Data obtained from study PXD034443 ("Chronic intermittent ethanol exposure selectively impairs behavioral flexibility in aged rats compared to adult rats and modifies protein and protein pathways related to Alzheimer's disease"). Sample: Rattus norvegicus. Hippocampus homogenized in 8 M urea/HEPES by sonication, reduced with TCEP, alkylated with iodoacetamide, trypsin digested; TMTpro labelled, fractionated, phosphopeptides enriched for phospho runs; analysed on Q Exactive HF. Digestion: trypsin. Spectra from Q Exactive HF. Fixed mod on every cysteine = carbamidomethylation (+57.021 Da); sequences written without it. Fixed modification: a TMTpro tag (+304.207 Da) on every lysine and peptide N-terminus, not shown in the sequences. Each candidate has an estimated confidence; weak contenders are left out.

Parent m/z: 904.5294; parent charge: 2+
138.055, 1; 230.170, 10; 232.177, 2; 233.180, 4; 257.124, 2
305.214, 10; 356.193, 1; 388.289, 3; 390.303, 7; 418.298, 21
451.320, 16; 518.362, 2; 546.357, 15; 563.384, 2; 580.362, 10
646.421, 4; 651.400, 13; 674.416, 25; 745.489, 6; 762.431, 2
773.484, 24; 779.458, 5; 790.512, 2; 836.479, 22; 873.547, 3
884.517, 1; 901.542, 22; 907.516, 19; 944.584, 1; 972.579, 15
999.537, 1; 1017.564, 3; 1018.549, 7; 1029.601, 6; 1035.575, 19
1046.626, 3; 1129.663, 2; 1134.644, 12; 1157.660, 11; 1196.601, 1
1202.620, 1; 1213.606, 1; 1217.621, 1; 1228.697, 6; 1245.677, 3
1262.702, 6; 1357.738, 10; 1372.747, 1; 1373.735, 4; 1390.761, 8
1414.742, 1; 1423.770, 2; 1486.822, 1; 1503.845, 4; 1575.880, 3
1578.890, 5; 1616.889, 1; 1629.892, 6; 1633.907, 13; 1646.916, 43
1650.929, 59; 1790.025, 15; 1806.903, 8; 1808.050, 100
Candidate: LQQVQAGQAEK - 99%
Mods: only the fixed ones | Formula: C66[13C]14H136N18[15N]4O24 | Calculated monoisotopic mass: 1807.0449 Da | Precursor mass error: -0.4 ppm | Cleavages seen: 10 of 10 | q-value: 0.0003 | Neutral mass: 1807.044 Da | Order taken from the database: none
Peak assignments: internal QQ at 257.124, intact tag at 305.214, internal QQV at 356.193, a1 at 390.303, b1 at 418.298, y1 at 451.320, a2 at 518.362, b2 at 546.357, y2 at 580.362, a3 at 646.421, y3 at 651.400, b3 at 674.416, a4 at 745.489, y4-NH3 at 762.431, b4 at 773.484, y4 at 779.458, y5 at 836.479, a5 at 873.547, b5-NH3 at 884.517, b5 at 901.542, y6 at 907.516, a6 at 944.584, b6 at 972.579, y7-H2O at 1017.564, y7-NH3 at 1018.549, b7 at 1029.601, y7 at 1035.575, a8 at 1129.663, y8 at 1134.644, b8 at 1157.660, b9 at 1228.697, y9-NH3 at 1245.677, y9 at 1262.702, b10 at 1357.738, y10-H2O at 1372.747, y10-NH3 at 1373.735, y10 at 1390.761, p at 1808.050